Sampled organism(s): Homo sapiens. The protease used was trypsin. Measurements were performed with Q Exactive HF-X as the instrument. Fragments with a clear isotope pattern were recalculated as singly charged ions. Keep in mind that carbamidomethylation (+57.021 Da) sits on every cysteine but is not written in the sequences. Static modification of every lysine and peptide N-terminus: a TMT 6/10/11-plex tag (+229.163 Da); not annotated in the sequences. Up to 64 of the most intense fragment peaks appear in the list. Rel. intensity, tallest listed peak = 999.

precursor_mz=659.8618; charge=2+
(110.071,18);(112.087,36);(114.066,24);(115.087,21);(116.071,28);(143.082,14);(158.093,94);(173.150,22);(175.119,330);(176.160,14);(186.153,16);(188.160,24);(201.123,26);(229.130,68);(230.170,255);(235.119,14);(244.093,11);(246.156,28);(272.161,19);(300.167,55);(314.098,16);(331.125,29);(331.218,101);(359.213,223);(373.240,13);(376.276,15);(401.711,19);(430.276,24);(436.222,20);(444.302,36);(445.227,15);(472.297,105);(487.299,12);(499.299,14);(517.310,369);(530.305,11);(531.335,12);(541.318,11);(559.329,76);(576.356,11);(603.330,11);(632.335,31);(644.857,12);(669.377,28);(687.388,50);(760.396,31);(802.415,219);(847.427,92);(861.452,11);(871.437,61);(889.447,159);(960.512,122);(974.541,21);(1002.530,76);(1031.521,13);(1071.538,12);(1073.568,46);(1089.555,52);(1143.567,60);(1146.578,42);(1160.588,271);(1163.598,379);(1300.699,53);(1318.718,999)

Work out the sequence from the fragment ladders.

The precursor at m/z 659.8618 with charge 2+ has a neutral mass of 1317.709 Da.

y-ion series, C-terminus onward, starting at 19.018 (water plus a proton):
y1 175.119: +156.101 = R
y2 246.156: +71.037 = A
y4 430.276: +184.120 = a mass that would fit A + L/I
y5 517.310: +87.034 = S
y6 632.335: +115.025 = D
y7 760.396: +128.061 = Q
y8 847.427: +87.031 = S
y9 960.512: +113.085 = L/I
Last y ion to MH+: 358.20 = E with the terminal +229.16

b ions in order from the N-terminus, measured from a proton (1.007):
b1 359.213: +358.206 = E with the terminal +229.16
b2 472.297: +113.084 = L/I
b3 559.329: +87.032 = S
b4 687.388: +128.059 = Q
b5 802.415: +115.027 = D
b6 889.447: +87.032 = S
b7 1002.530: +113.083 = L/I
b8 1073.568: +71.038 = A
Subtract the last b ion from the whole peptide (MH+, less water): 227.14 = a mass that would fit A + R, or L/I + N, or Q + V

Calculated mass 1317.709 Da; matched peptide EISQDSLAAR. The masses do not tell L from I, so that choice is not read from the ladders.

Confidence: firm, 99%
Ions assigned: imm. R-17 = 112.087, internal AA-28 = 115.087, internal AA = 143.082, y1-17 = 158.093, y1 = 175.119, internal IS = 201.123, y2-17 = 229.130, whole tag = 230.170, internal QD = 244.093, y2 = 246.156, internal SLA = 272.161, y3-17 = 300.167, internal SQD = 331.125, a1 = 331.218, b1 = 359.213, y4 = 430.276, a2 = 444.302, b2 = 472.297, y5-18 = 499.299, y5 = 517.310, a3 = 531.335, b3-18 = 541.318, b3 = 559.329, y6 = 632.335, b4-18 = 669.377, b4 = 687.388, y7 = 760.396, b5 = 802.415, y8 = 847.427, a6 = 861.452, b6-18 = 871.437, b6 = 889.447, y9 = 960.512, a7 = 974.541, b7 = 1002.530, b8 = 1073.568, parent = 1318.718